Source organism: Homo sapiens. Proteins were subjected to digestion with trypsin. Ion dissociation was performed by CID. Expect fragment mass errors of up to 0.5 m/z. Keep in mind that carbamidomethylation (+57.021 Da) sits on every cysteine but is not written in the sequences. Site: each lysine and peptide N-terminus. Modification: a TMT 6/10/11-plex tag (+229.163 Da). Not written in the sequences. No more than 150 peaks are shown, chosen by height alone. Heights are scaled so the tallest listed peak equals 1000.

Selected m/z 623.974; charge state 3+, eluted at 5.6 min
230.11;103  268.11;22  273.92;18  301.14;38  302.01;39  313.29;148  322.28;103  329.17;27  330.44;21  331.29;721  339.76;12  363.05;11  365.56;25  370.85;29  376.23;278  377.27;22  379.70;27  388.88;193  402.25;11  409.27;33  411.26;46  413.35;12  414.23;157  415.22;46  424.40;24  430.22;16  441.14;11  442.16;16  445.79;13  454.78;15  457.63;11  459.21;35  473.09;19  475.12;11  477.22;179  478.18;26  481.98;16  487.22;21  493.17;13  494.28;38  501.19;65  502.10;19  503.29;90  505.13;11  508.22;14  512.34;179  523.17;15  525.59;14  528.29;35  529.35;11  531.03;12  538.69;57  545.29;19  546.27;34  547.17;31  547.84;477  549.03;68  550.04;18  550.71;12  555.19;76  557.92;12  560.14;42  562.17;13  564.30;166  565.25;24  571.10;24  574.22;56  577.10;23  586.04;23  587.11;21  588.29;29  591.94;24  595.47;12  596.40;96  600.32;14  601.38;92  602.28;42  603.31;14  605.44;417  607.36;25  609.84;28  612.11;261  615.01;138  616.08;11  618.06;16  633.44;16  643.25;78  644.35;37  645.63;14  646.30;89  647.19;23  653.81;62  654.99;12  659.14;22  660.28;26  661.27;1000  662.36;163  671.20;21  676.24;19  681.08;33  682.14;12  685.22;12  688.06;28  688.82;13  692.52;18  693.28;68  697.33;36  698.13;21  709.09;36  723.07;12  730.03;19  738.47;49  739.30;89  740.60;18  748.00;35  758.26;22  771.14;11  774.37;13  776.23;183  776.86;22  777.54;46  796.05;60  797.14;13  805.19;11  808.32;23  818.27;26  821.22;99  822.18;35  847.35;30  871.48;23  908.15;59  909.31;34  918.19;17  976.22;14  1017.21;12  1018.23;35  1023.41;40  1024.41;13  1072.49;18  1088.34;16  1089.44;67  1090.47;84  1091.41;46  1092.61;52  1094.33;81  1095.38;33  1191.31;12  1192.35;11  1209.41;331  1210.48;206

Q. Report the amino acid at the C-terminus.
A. Lysine, symbol K.

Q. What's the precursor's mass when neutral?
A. That works out to 1868.900 Da: (m/z − 1.00728) × 3.

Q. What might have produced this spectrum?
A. ALSCCSDADPSTK (prob. 99%)

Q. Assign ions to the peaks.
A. 376.23 y1, 477.22 y2, 564.30 y3, 388.88 y5++, 847.35 y6, 301.14 b1, 414.23 b2, 501.19 b3, 821.22 b5, 1023.41 b7, 512.34 b7++, 1094.33 b8, 547.84 b8++, 459.21 y2-H2O, 546.27 y3-H2O, 503.29 b7-H2O++, 331.29 y4++ or b4++, 596.40 b9-H2O++ or y9-H2O++, 605.44 y9++ or b9++, 661.27 y4 or b4, 776.23 y5 or y12-H2O++, 1209.41 b9 or y9, 377.27 y1 iso1, 415.22 b2 iso1, 478.18 y2 iso1, 502.10 b3 iso1, 565.25 y3 iso1, 822.18 b5 iso1, 1024.41 b7 iso1, 1095.38 b8 iso1

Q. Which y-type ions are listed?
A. y1, y2, y3, y5 and y6.